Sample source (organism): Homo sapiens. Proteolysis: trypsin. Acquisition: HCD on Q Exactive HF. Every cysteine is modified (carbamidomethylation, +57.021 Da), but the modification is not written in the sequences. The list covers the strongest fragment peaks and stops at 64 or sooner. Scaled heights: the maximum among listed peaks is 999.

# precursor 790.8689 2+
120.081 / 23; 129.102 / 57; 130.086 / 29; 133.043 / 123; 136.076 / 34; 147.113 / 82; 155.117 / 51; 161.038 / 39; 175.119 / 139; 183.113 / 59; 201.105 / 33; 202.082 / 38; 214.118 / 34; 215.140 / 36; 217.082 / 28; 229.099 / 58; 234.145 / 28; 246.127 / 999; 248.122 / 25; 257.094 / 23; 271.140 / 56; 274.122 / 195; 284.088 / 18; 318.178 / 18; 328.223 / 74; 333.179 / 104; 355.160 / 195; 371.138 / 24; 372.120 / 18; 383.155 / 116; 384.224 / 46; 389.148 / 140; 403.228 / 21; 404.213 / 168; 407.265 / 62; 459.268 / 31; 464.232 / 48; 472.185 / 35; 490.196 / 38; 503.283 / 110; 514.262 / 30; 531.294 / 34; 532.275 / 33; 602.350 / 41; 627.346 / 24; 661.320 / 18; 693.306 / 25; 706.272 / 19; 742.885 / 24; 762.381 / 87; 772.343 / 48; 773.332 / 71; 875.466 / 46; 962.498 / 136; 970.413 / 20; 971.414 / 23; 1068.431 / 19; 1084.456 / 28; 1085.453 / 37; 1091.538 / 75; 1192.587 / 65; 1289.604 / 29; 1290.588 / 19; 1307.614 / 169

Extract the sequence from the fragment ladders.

A neutral mass of 1579.723 Da follows from the precursor at m/z 790.8689 with charge 2+.

Series: y; read from: C-terminus; start: water plus a proton (19.018):
y1 147.113: +128.095 = K
y? 333.179: +186.066 = a gap that fits W, or A + D, or E + G (order open)
y? 404.213: +71.034 = A
y? 503.283: +99.070 = V
y? 602.350: +99.067 = V
y? 762.381: +160.031 = C(+57.02)
y? 875.466: +113.085 = L/I
y? 962.498: +87.032 = S
y? 1091.538: +129.040 = E
y? 1192.587: +101.049 = T
y? 1307.614: +115.027 = D
Gap from the last y ion to MH+: 273.12 = a gap that fits C(+57.02) + L/I, or S + W (order open)

Series: b; read from: N-terminus; start: a proton (1.007):
b2 274.122: +273.115 = a gap that fits C(+57.02) + L/I, or S + W (order open)
b3 389.148: +115.026 = D
b4 490.196: +101.048 = T
b6 706.272: +216.076 = a gap that fits D + T, or E + S (order open)

The steps fix (273.115 Da)DTESLCVVA(186.066 Da)K, where a mass stands for residues that they leave open. Each L may be isoleucine.

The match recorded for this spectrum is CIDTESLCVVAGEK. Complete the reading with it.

273.115 = C[+57.0215]I (calculated 273.115)
186.066 = GE (calculated 186.064)
Whole peptide: calculated 1579.722 Da, measured 1579.723.

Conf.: 99%
Marked peaks:
147.113: y(1) +K
333.179: y(3) +GE
404.213: y(4) +A
503.283: y(5) +V
602.350: y(6) +V
762.381: y(7) +C
875.466: y(8) +L
962.498: y(9) +S
1091.538: y(10) +E
1192.587: y(11) +T
1307.614: y(12) +D
274.122: b(2) +CI
389.148: b(3) +D
490.196: b(4) +T
706.272: b(6) +ES
129.102: y(1)-H2O
130.086: y(1)-NH3
1289.604: y(12)-H2O
1290.588: y(12)-NH3
371.138: b(3)-H2O
472.185: b(4)-H2O
133.043: a(1)
246.127: a(2)
217.082: int DT